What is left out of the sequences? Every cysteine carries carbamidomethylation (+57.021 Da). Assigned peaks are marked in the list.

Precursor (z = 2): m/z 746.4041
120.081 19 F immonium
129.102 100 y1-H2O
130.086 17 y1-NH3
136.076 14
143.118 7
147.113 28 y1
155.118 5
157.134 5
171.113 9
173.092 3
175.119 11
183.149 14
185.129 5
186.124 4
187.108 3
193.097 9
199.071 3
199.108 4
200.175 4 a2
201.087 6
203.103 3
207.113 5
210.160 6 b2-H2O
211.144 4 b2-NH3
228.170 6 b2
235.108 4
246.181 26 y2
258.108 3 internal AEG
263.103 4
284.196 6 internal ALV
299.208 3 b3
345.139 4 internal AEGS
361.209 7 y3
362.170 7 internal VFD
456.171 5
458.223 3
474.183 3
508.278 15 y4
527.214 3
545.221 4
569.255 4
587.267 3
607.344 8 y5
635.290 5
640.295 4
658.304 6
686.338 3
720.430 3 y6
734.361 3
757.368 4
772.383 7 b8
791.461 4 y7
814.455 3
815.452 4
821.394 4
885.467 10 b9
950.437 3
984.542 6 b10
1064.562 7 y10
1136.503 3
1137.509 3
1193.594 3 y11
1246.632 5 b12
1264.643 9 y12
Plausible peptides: {"KVAEGSEALVFDVK": "secure"}
Modifications: none; Precursor mass error: -3.0 ppm; Matched intensity: 63%; Bond coverage: 10 of 13; Source protein: thymidine phosphorylase (pdp, Q73KM6); Species: Treponema denticola; Stretches of unproven order: K1-V2, G5-E7

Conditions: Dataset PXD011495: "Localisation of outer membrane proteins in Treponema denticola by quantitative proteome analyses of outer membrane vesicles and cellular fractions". Sample origin: Treponema denticola ATCC 35405. Sample conditions: strain: ATCC 35405. Digestion: trypsin. The spectra were recorded on Q Exactive.